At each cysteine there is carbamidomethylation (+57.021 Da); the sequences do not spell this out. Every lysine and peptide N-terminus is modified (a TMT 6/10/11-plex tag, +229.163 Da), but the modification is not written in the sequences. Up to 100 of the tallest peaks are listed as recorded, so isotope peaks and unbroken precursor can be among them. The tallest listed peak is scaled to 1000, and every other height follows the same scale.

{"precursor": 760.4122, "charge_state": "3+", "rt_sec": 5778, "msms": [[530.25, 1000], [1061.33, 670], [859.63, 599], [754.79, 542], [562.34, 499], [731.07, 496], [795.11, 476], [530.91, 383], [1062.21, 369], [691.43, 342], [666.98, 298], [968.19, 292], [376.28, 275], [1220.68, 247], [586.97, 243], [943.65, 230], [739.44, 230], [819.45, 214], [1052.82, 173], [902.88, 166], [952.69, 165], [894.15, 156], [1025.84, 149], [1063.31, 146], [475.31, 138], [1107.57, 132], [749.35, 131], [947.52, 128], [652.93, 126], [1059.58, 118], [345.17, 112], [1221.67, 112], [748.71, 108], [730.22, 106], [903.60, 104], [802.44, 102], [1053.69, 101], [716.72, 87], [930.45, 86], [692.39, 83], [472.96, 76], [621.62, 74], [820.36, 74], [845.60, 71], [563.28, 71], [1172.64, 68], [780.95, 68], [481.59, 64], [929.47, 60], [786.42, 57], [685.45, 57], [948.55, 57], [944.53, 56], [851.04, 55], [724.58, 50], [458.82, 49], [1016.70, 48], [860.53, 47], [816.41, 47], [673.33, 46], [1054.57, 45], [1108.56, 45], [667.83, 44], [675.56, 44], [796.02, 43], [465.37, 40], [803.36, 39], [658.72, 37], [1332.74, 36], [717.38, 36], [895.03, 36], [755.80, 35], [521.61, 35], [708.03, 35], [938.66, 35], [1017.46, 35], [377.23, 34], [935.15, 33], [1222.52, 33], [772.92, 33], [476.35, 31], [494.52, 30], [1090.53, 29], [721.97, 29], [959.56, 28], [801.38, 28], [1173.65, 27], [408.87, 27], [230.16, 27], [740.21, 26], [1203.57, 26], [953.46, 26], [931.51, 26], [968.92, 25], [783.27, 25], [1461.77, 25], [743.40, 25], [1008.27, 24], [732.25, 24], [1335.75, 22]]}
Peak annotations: b1 (345.17), y1 (376.28), y1 13C (377.23), y2 (475.31), y2 13C (476.35), b5(2+) (530.25), y3 (562.34), y3 13C (563.28), b6(2+) (586.97), b7(2+) (666.98), b2-NH3 (685.45), y4 (691.43), y4 13C (692.39), b8(2+) (731.07), precursor-H2O(3+) (754.79), b9(2+) (795.11), y5-NH3 (802.44), y5-NH3 13C (803.36), b3 (816.41), y5 (819.45), y5 13C (820.36), b10(2+) (859.63), b11-H2O(2+) (894.15), b11(2+) (902.88), y6-H2O (929.47), y6-NH3 (930.45), y6-NH3 13C (931.51), b12-H2O(2+) (943.65), y6 (947.52), y6 13C (948.55), b12(2+) (952.69), y12(2+) (968.19), b5 (1059.58), y7-NH3 (1090.53), y7 (1107.57), y7 13C (1108.56), b6 (1172.64), b6 13C (1173.65), y8-NH3 (1203.57), y8 (1220.68), y8 13C (1221.67), b7 (1332.74), y9 (1335.75)
Best candidate: DKNQDLCQQESVK
Chance of being right: 99%
Runners-up: nothing close
Mass error: -2.1 ppm
Explained intensity: 63%
Cleavages seen: 11 of 12
From protein: Protein disulfide-isomerase A5 (Pdia5, Q5I0H9)
Protein positions: 457-469
Species: Rattus norvegicus

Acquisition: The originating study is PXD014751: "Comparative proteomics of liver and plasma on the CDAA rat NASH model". Taxon: Rattus norvegicus. Recorded for this sample: strain: Han Wistar (RjHan:WI); time: 12 weeks on diet; diet: CDAA and CSAA animals mixed in one TMT plex. Digestion: trypsin. Instrument used: Orbitrap Fusion Lumos. Fragmentation used: CID. Fragment m/z values are accurate only to about 0.5.